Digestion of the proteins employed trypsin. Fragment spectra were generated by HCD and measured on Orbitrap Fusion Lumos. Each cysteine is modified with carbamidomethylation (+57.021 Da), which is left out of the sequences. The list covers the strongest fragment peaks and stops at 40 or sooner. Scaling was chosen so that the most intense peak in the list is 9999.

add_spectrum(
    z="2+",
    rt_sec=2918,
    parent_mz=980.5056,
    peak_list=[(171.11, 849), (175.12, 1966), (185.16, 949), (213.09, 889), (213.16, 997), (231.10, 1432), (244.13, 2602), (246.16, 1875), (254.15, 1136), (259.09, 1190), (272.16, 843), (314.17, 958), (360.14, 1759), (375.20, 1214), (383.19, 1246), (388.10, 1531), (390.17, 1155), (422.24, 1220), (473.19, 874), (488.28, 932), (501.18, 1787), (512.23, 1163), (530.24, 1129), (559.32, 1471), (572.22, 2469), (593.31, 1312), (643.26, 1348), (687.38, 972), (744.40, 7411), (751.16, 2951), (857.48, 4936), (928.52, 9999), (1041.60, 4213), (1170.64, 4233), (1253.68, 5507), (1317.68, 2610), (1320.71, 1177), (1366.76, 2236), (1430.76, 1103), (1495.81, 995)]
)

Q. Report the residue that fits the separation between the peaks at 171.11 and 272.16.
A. Taking the difference yields 101.05, in agreement with threonine (T), residue mass 101.05.

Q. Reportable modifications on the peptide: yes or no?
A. Yes (oxidation on M7).

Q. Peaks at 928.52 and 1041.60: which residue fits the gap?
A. With a residue mass of 113.08, leucine or isoleucine (L/I) matches the gap of 113.08.

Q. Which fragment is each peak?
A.
- 175.12: y1 +R
- 246.16: y2 +A
- 375.20: y3 +E
- 488.28: y4 +L
- 559.32: y5 +A
- 687.38: y6 +Q
- 744.40: y7 +G
- 857.48: y8 +L
- 928.52: y9 +A
- 1041.60: y10 +I
- 1170.64: y11 +E
- 1317.68: y12 +M[Oxidation]
- 1430.76: y13 +I
- 171.11: b2 +GI
- 272.16: b3 +T
- 530.24: b5 +EE
- 1253.68: y12-64
- 1366.76: y13-64
- 1495.81: y14-64
- 254.15: b3-18
- 383.19: b4-18
- 512.23: b5-18
- 213.09: int(TE-18)
- 231.10: int(TE)
- 259.09: int(EE)
- 314.17: int(EIA)
- 360.14: int(TEE)
- 390.17: int(EIM[Oxidation])

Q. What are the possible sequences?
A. GITEEIM[Oxidation]EIALGQALEAR (firm, 99%)